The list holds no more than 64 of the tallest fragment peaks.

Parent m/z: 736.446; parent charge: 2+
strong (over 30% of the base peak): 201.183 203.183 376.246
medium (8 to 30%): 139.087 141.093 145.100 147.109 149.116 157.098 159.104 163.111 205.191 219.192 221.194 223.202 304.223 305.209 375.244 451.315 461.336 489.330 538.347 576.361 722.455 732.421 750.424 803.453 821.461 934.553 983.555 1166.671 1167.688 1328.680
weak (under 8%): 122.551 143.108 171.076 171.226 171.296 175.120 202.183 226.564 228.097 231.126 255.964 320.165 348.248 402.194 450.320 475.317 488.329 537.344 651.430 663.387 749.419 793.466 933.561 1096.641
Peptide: [iTRAQ8plex]-AISSSAISK[iTRAQ8plex] (confidence 0.99)
Formula: C50[13C]14H114N16[15N]2O20
Calculated monoisotopic mass: 1470.8867 Da
Explained intensity: 37%
Measured neutral mass: 1470.877 Da
Residues whose order the peaks leave open: none
Labelled peaks: tag ion at 305.209, a1+ at 348.248, b1+ at 376.246, y1+ at 451.315, a2+ at 461.336, b2+ at 489.330, y2+ at 538.347, b3+ at 576.361, y3+ at 651.430, b4+ at 663.387, b5+ at 750.424, a6+ at 793.466, b6-H2O+ at 803.453, b6+ at 821.461, y7+ at 983.555, y8+ at 1096.641

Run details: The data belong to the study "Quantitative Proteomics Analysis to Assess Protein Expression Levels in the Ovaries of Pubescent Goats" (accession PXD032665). This one is from Capra hircus. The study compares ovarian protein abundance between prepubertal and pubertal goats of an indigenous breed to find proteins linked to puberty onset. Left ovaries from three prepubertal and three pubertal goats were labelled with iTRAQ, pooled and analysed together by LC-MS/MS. Sample details: strain: Anhui white goat; material: ovary; itraq mix: prepubertal and pubertal ovaries. enzyme=trypsin. Measured on Q Exactive HF.